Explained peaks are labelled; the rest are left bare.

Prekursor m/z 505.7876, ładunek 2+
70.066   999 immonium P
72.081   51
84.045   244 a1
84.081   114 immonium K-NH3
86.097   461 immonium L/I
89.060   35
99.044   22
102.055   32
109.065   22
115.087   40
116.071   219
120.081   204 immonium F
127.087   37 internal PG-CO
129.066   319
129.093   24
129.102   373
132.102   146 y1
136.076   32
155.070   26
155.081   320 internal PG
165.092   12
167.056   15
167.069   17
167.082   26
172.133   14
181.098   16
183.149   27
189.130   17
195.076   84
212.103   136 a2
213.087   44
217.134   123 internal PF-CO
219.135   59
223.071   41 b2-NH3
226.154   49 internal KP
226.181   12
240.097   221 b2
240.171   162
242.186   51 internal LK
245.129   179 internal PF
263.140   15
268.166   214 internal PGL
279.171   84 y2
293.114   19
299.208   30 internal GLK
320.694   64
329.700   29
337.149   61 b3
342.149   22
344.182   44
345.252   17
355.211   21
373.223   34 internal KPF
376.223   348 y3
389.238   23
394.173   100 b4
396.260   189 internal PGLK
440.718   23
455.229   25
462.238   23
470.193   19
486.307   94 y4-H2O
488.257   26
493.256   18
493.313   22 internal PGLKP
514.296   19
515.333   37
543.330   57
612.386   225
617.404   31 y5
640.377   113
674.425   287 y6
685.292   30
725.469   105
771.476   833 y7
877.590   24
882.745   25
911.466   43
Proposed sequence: (-17.03)-QQPGLKPFL
Certainty: 0.99
Other contenders: none
Mods: cyclisation to pyroglutamate on the N-terminus | Formula: C49H75N11O12 | Explained intensity: 67% | Bond coverage: 6 of 8 | Protein match: Ameloblastin (AMBN, Q9NP70) | Residues: 119-127 | Precursor neutral mass: 1009.561 Da

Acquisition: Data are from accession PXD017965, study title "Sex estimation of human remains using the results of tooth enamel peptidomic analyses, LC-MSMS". The sample derives from Homo sapiens. Sample details: material: tooth enamel (archaeological remains). Digestion: none; peptides measured without protease treatment. Measured on Q Exactive.